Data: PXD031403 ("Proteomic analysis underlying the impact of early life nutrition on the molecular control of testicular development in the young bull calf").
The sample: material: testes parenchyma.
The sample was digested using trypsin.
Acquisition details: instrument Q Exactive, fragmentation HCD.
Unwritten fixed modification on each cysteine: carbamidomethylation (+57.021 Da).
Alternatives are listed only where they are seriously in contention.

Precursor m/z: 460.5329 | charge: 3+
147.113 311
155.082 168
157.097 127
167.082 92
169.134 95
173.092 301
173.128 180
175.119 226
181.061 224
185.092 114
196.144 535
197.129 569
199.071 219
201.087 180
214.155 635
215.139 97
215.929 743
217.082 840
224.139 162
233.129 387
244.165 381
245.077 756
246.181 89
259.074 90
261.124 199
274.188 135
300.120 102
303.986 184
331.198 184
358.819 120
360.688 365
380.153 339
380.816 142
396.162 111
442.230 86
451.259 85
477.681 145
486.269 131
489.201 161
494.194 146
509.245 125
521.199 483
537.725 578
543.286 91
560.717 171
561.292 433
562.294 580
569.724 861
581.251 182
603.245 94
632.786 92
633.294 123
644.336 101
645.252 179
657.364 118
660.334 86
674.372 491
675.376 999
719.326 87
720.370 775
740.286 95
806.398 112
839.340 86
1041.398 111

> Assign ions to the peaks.
175.12 (y1), 645.25 (y4), 839.34 (y6), 477.68 (y7(2+)), 1041.40 (y8), 521.20 (y8(2+)), 569.72 (y9(2+)), 380.15 (y9(3+)), 603.25 (b10(2+)), 489.20 (y8-CH4SO(2+)), 537.73 (y9-CH4SO(2+)), 560.72 (y9-H2O(2+)), 224.14 (b2-H2O), 581.25 (b6-NH3), 214.16 (a2)

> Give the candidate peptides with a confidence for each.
{"QIPSDGHCM[Oxidation]YR": "99%"}